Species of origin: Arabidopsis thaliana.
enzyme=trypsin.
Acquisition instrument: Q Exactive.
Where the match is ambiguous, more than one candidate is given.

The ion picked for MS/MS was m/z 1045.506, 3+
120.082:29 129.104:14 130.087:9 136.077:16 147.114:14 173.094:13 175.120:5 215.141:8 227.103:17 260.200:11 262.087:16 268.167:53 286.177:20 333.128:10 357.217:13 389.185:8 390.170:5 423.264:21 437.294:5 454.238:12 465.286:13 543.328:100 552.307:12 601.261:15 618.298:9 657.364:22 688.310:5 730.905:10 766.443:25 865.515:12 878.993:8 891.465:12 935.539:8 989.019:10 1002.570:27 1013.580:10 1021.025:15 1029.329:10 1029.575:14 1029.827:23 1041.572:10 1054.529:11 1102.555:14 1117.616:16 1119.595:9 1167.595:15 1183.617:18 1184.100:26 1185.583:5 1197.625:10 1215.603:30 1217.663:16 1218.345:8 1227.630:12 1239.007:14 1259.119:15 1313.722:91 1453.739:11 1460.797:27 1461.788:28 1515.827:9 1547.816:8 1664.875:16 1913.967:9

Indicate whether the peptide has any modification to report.
Yes; oxidation on M6 and oxidation on M14.

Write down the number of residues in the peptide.
28 residues long.

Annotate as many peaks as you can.
y1 +K = 147.114; y2 +L = 260.200; y3 +Y = 423.264; y4 +E = 552.307; y6 +TL = 766.443; y7 +V = 865.515; y8 +H = 1002.570; y9 +D = 1117.616; y11 +PV = 1313.722; y11²⁺ = 657.364; y12 +F = 1460.797; y12²⁺ = 730.905; y14 +GF = 1664.875; y18²⁺ = 1021.025; y19²⁺ +Y = 1102.555; y21²⁺ +PE = 1215.603; y22²⁺ +S = 1259.119; b2 +AT = 173.094; b3 +I = 286.177; b4 +A = 357.217; b6 +NM[+15.9949] = 618.298; y1-H2O = 129.104; y1-NH3 = 130.087; y18-CH4SO²⁺ = 989.019; b3-H2O = 268.167; b5-NH3 = 454.238; b7-NH3 = 688.310; TI internal = 215.141; PE internal = 227.103; NM[+15.9949] internal = 262.087; ANM[+15.9949] internal = 333.128; PEY internal = 390.170; Imm-F = 120.082; Imm-Y = 136.077; y12 iso1 = 1461.788

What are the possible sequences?
ATIANM[+15.9949]SPEYGATM[+15.9949]GFFPVDHVTLEYLK (0.99)

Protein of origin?
Aconitate hydratase 2, mitochondrial (ACO2, Q94A28), residues 395 to 422; number of other genes with the same peptide: 3.

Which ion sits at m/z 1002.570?
You are looking at y8 at m/z 1002.570, which corresponds to the last 8 residues (HVTLEYLK), charge 1+.

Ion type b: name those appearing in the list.
b2, b3, b4 and b6.

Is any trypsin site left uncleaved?
No site was missed.